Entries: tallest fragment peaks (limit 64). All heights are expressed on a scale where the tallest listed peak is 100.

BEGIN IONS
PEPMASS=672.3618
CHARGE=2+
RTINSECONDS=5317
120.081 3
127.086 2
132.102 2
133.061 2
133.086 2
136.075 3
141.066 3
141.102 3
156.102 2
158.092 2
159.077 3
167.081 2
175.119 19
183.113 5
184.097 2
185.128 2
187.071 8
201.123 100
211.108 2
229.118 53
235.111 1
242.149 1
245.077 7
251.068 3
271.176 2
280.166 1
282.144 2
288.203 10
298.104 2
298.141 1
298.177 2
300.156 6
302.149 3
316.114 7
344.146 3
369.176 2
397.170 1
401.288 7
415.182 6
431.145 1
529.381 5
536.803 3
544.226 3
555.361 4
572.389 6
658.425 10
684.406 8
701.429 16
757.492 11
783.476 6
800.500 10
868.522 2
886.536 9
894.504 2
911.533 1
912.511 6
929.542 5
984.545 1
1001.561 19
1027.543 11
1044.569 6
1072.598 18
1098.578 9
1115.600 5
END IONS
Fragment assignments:
y1+ 175.119
y2+ 288.203
y3+ 401.288
y4+ 572.389
y5+ 701.429
y6+ 800.500
y7+ 929.542
y8+ 1044.569
y9+ 1115.600
b2+ 229.118
b3+ 300.156
b4+ 415.182
b5+ 544.226
y1-NH3+ 158.092
y2-NH3+ 271.176
y4-NH3+ 555.361
y5-NH3+ 684.406
y6-NH3+ 783.476
y7-H2O+ 911.533
y7-NH3+ 912.511
y8-NH3+ 1027.543
y9-NH3+ 1098.578
b2-H2O+ 211.108
b3-H2O+ 282.144
b4-H2O+ 397.170
a2+ 201.123
AD-CO internal 159.077
LA internal 185.128
AD internal 187.071
DE internal 245.077
ADE-H2O internal 298.104
ADE internal 316.114
DEV internal 344.146
Best hit: DLADEVEK(carb)LLR, fairly confident, 90%
Modifications: carbamylation on K8 | Calculated mass: 1342.7092 Da | Intensity explained: 73% | Backbone bonds with an ion: 9 of 10 | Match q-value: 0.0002 | Protein match: AP-1 complex subunit gamma (PTSG_10511, F2UPV6) | Precursor neutral mass: 1342.709 Da | Residues whose order the peaks leave open: D1-L2

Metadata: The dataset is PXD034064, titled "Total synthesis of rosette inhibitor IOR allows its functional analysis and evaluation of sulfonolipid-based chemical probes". The enzyme used for digestion was trypsin.